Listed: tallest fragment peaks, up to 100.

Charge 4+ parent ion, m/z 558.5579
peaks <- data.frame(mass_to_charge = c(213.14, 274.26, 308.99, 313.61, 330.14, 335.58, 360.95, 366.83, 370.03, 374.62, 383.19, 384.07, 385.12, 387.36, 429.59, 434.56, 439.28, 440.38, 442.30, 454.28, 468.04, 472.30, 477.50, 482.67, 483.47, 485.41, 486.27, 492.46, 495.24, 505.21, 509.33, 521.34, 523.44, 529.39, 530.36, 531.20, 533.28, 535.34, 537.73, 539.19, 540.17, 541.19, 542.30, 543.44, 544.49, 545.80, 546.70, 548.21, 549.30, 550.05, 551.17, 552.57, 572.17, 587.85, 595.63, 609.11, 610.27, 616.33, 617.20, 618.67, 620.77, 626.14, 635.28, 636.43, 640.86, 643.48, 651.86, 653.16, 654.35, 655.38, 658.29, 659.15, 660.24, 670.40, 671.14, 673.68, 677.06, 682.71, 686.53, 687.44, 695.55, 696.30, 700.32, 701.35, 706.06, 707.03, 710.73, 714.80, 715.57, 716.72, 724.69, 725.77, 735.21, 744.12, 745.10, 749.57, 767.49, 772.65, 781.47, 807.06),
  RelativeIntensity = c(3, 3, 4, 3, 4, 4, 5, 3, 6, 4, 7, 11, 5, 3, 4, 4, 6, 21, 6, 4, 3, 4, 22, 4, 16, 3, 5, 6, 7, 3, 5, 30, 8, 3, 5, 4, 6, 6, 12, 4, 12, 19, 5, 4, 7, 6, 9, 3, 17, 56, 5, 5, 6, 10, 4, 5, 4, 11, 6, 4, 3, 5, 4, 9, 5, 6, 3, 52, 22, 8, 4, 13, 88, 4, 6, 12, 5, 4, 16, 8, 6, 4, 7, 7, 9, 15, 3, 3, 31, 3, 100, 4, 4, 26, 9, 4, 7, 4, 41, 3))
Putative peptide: no peptide assigned

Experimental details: The sample derives from Mus musculus. Sample details: strain: 4T1; material: extracellular vesicles; treatment: paclitaxel; time: 72 h; medium: EV-depleted medium with 5% FBS. Run on LTQ Orbitrap Elite. The fragment scans are low resolution (about ±0.5 m/z).